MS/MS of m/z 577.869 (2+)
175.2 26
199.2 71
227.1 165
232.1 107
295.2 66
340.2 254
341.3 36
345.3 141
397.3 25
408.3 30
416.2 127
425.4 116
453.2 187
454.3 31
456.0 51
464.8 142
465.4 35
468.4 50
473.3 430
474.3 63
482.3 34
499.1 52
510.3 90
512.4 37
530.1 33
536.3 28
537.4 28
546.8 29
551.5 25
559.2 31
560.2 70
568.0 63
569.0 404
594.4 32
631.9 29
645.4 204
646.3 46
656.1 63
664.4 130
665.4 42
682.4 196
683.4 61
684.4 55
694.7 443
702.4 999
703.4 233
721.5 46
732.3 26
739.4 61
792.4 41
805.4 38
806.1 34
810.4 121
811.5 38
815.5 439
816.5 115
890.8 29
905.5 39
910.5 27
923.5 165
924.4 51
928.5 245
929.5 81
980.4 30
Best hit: ILILGATGAIGR
Confidence: 98%
Also possible: none in contention
Molecular formula: C52H95N15O14 | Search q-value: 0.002
Matched peaks: 175.2 = y1, 199.2 = a2, 227.1 = b2, 232.1 = y2, 340.2 = b3, 345.3 = y3, 408.3 = y9²⁺, 416.2 = y4, 425.4 = a4, 453.2 = b4, 454.3 = b4 isotope, 464.8 = y10²⁺, 473.3 = y5, 474.3 = y5 isotope, 482.3 = a5, 510.3 = b5, 569.0 = precursor-H2O²⁺, 645.4 = y7, 646.3 = y7 isotope, 664.4 = b7-H2O, 665.4 = b7-H2O isotope, 682.4 = b7, 683.4 = b7 isotope, 702.4 = y8, 703.4 = y8 isotope, 721.5 = b8-H2O, 739.4 = b8, 792.4 = b9-H2O, 810.4 = b9, 811.5 = b9 isotope, 815.5 = y9, 816.5 = y9 isotope, 905.5 = b10-H2O, 910.5 = y10-H2O, 923.5 = b10, 924.4 = b10 isotope, 928.5 = y10, 929.5 = y10 isotope

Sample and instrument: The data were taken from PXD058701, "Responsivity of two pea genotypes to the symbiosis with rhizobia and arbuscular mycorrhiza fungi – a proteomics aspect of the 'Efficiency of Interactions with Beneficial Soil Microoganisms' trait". Material from Lathyrus oleraceus was analysed. The study compares root proteome responses of a highly symbiotically responsive pea genotype (k-8274) and a low-responsive genotype (k-3358) grown in non-sterile soil. Plants were left uninoculated, given mineral nitrogen, inoculated with rhizobia, or co-inoculated with rhizobia and arbuscular mycorrhizal fungi, and roots were harvested after four weeks. This deposit holds only a subset of runs (control and rhizobia plus AMF). Roots ground frozen, phenol extraction with methanol/ammonium acetate precipitation, TCEP/iodoacetamide, trypsin digestion, C18 stage-tip cleanup; label-free nanoLC (PepMap C18) DDA on LTQ-Orbitrap XL. The sample: strain: k-8274 (cv. Vendevil, highly responsive); material: root; treatment: Rhizobium leguminosarum bv. viciae RCAM 1026 + arbuscular mycorrhizal fungi; time: 4 weeks growth; medium: non-sterile soil. The peptides result from digestion with trypsin. The fragmentation method was CID. Fragment m/z values are accurate only to about 0.5.